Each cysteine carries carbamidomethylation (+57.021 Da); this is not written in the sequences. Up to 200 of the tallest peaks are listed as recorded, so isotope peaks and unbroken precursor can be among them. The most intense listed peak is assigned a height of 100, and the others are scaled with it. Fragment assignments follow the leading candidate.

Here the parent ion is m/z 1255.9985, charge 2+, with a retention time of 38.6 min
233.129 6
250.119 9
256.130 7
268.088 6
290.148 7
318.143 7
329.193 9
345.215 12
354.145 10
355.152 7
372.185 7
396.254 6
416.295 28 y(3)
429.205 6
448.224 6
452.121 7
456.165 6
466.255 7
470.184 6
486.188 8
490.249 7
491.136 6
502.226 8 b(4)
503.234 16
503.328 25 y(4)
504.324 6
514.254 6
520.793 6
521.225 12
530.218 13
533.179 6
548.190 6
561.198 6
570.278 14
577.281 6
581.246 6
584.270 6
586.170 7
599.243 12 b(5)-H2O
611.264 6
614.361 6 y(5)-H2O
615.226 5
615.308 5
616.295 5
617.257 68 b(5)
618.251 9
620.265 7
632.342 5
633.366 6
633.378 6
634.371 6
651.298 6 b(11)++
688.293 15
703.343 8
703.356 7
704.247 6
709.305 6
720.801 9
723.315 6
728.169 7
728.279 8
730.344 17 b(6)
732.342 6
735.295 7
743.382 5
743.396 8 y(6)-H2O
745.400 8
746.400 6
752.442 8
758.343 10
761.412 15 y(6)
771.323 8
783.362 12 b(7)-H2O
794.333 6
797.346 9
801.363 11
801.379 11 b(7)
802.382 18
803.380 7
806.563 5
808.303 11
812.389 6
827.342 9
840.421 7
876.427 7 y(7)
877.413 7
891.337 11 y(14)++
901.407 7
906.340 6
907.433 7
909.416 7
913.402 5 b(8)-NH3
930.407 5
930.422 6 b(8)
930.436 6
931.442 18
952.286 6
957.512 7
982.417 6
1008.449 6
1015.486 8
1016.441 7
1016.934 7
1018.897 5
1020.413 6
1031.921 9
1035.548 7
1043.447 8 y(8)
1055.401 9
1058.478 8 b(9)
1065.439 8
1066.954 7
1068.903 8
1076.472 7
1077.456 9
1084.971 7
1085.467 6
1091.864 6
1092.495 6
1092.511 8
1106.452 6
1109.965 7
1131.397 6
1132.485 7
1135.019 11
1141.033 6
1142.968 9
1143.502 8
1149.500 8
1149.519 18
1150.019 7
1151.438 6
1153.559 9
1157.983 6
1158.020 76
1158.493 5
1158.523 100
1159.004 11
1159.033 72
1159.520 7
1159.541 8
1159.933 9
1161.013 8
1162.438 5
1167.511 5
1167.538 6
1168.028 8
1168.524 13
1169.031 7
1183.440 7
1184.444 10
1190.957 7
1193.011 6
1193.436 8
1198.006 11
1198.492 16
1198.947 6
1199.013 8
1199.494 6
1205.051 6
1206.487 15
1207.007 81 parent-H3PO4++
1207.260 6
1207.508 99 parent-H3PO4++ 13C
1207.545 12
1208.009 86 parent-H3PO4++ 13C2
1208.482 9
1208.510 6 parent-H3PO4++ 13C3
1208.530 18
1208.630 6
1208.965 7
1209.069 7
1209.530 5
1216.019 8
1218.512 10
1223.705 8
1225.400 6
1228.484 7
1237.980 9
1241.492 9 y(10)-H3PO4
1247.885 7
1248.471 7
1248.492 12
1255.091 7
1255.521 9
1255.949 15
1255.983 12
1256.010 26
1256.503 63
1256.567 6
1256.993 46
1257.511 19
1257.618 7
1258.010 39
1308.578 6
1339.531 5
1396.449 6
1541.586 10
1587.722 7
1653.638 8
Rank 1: (pyro)-QKDFDIAEQNES(ph)S(ph)DEESLRK
Posterior probability: 0.99
Other candidates: none close
Modifications: cyclisation to pyroglutamate on the N-terminus, phosphorylation on S12 and phosphorylation on S13
Calculated mass: 2509.9887 Da
Mass error: -2.5 ppm
Protein: DnaJ homolog subfamily C member 1 (DNAJC1, Q96KC8)
Protein positions: 468-487
Observed mass: 2509.982 Da
Order taken from the database: Q1-F4, N10-E11, L18-K20

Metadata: Sample: Homo sapiens. Proteins were subjected to digestion with trypsin. The experiment used autoflex as its mass spectrometer.